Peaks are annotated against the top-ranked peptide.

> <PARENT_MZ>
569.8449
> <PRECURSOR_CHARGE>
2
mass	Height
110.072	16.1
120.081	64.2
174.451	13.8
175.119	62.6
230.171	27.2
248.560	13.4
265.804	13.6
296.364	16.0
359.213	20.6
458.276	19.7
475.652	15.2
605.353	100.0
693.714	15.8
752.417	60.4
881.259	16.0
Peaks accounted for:
120.08: Imm-F
175.12: y1
230.17: whole tag
359.21: b1
458.28: b2
605.35: b3
752.42: b4
First choice: [+229.1629]-EVFFVIR
Match confidence: 0.95
Share of listed intensity explained: 75%
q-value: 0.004
Protein match: Histone acetyltransferase p300 (EP300, Q09472)
Protein positions: 1593-1599
Species: Homo sapiens
Neutral mass: 1137.675 Da
Order not fixed by the main ion series: V5-I6

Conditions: The sample was prepared from Homo sapiens. Lysate mix (HEK293, K-562, placenta, HepG2) incubated with kinobeads and inhibitor dose series (30 uM start, 5-fold dilution); TMT labelled, no offline fractionation, Orbitrap LC-MS/MS. Sample details: material: lysate mix of HEK293, K-562, HepG2 cells and placenta; method: kinobeads pull-down, TMT labelled. Proteolytic enzyme: trypsin.